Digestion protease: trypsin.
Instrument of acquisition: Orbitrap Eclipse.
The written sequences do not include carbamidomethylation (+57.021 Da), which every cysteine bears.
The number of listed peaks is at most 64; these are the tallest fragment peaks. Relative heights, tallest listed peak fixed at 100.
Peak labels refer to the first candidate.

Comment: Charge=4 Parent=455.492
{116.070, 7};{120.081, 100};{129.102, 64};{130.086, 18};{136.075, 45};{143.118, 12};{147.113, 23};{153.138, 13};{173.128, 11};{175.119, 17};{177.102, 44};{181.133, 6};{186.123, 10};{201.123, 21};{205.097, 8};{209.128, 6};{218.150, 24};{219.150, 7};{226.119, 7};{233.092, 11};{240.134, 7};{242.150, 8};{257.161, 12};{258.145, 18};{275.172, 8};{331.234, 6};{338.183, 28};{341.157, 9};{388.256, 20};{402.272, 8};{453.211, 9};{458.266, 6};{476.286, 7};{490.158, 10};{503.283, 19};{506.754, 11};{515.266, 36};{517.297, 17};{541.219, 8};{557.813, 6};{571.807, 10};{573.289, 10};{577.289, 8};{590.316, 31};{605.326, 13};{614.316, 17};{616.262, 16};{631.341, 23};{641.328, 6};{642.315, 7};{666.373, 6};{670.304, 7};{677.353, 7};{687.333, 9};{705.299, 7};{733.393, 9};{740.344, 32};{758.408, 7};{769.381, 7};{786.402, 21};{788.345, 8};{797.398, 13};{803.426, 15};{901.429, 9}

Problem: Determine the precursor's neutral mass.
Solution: 1817.939 Da, the result of (m/z minus 1.00728) times 4.

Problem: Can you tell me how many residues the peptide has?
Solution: It contains 16 residues.

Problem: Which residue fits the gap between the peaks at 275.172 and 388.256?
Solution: A difference of 113.084 is observed; it matches leucine or isoleucine (L/I), residue mass 113.084.

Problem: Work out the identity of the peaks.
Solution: 147.113 = y(1) +K; 275.172 = y(2) +Q; 388.256 = y(3) +L; 503.283 = y(4) +D; 590.316 = y(5) +S; 677.353 = y(6) +S; 458.266 = b(4); 573.289 = b(5) +D; 687.333 = b(6) +N; 786.402 = b(7) +V; 515.266 = b(9)++ +KD; 571.807 = b(10)++ +L; 129.102 = y(1)-H2O; 130.086 = y(1)-NH3; 257.161 = y(2)-H2O; 258.145 = y(2)-NH3; 557.813 = y(10)-H2O++; 670.304 = b(6)-NH3; 769.381 = b(7)-NH3; 506.754 = b(9)-NH3++; 758.408 = a(7)

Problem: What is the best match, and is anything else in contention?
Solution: KLSEDNVKDLSSDLQK
Probability: 99%

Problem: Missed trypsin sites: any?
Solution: n = 2; after K1 and K8.